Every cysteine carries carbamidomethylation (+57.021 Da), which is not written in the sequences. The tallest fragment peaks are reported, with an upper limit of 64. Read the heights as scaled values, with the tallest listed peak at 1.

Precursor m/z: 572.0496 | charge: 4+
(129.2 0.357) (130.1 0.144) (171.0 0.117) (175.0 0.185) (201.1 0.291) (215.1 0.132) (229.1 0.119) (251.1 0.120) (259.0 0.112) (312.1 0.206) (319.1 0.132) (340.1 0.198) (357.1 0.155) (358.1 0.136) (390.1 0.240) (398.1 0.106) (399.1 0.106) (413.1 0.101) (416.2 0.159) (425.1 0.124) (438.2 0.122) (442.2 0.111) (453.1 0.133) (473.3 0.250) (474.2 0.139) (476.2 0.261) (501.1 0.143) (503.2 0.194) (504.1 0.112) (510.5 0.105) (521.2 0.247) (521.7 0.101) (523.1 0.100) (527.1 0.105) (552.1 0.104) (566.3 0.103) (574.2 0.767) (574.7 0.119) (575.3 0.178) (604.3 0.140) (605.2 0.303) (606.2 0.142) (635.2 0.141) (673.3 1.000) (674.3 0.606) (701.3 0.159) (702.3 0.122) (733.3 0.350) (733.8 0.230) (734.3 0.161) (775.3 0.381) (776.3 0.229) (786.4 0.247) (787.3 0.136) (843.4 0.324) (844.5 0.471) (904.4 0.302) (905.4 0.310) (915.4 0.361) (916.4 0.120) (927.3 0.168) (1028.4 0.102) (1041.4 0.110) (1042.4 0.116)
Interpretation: TDKAEFKPVDIHEGIESTLR
Estimated probability: 0.99
Mods: none
Formula: C100H161N27O34
Theoretical neutral mass: 2284.1699 Da
Error: -0.3 ppm
Intensity explained: 27%
Cleavages seen: 10 of 19
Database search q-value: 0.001
Source protein: histidine kinase (Tery_4155, Q10X62)
Precursor neutral mass: 2284.169 Da
Order not fixed by the main ion series: T1-A4, E5-K7, P8-V9, G14-I15, S17-L19
Annotated peaks:
(129.2 0.357) [?] (130.1 0.144) [?] (171.0 0.117) [?] (175.0 0.185) [y1] (201.1 0.291) [?] (215.1 0.132) [?] (229.1 0.119) [?] (251.1 0.120) [?] (259.0 0.112) [?] (312.1 0.206) [?] (319.1 0.132) [?] (340.1 0.198) [?] (357.1 0.155) [?] (358.1 0.136) [?] (390.1 0.240) [?] (398.1 0.106) [b4-H2O] (399.1 0.106) [b4-NH3] (413.1 0.101) [?] (416.2 0.159) [b4] (425.1 0.124) [?] (438.2 0.122) [?] (442.2 0.111) [?] (453.1 0.133) [?] (473.3 0.250) [?] (474.2 0.139) [?] (476.2 0.261) [y4] (501.1 0.143) [?] (503.2 0.194) [?] (504.1 0.112) [?] (510.5 0.105) [?] (521.2 0.247) [y9 2+] (521.7 0.101) [?] (523.1 0.100) [?] (527.1 0.105) [?] (552.1 0.104) [?] (566.3 0.103) [b10 2+] (574.2 0.767) [?] (574.7 0.119) [?] (575.3 0.178) [?] (604.3 0.140) [?] (605.2 0.303) [y5] (606.2 0.142) [y5 isotope] (635.2 0.141) [y11 2+] (673.3 1.000) [?] (674.3 0.606) [?] (701.3 0.159) [y6-NH3] (702.3 0.122) [?] (733.3 0.350) [y13 2+] (733.8 0.230) [?] (734.3 0.161) [?] (775.3 0.381) [y7] (776.3 0.229) [y7 isotope] (786.4 0.247) [?] (787.3 0.136) [?] (843.4 0.324) [?] (844.5 0.471) [?] (904.4 0.302) [y8] (905.4 0.310) [b16 2+] (915.4 0.361) [?] (916.4 0.120) [?] (927.3 0.168) [?] (1028.4 0.102) [?] (1041.4 0.110) [y9] (1042.4 0.116) [?]

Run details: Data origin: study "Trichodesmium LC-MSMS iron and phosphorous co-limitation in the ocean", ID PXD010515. The sample analysed here came from Trichodesmium erythraeum IMS101. The sample: strain: IMS101. Cleaved with trypsin. Instrument = Orbitrap Fusion. Expect fragment mass errors of up to 0.5 m/z.